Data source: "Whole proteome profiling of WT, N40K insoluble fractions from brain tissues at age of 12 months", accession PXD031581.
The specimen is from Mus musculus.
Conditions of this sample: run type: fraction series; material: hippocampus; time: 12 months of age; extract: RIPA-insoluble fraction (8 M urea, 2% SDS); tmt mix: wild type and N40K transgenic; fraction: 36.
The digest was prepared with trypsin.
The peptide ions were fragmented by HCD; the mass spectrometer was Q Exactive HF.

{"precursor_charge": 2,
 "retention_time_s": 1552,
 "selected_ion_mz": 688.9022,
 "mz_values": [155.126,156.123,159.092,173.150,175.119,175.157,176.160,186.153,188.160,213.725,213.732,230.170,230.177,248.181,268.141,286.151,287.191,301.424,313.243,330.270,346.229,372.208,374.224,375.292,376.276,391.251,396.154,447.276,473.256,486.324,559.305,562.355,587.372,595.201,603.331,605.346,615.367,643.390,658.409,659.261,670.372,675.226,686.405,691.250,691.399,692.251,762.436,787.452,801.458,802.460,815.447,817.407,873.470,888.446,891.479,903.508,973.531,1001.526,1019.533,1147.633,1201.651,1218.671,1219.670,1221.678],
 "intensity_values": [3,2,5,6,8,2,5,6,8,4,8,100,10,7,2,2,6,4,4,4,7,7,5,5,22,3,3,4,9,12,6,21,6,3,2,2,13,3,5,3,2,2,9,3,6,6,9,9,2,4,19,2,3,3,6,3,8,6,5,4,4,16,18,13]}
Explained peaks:
y1: 376.276
y2: 562.355
y3: 691.399
y4: 762.436
y5: 891.479
y6: 1019.533
b2: 486.324
b3: 615.367
b4: 686.405
b5: 815.447
b6: 1001.526
y5-H2O: 873.470
a1: 330.270
a3: 587.372
a4: 658.409
a5: 787.452
a6: 973.531
immonium W: 159.092
whole tag: 230.170
Proposed sequence: K(tmt)QEAEWK(tmt), 85%
Mods: a TMT 6/10/11-plex tag on K1 and a TMT 6/10/11-plex tag on K7
Precursor mass error: +2.4 ppm
Matched intensity: 54%
Bond coverage: 6 of 6
Source protein: Clathrin light chain A (Clta, O08585)
Species: Mus musculus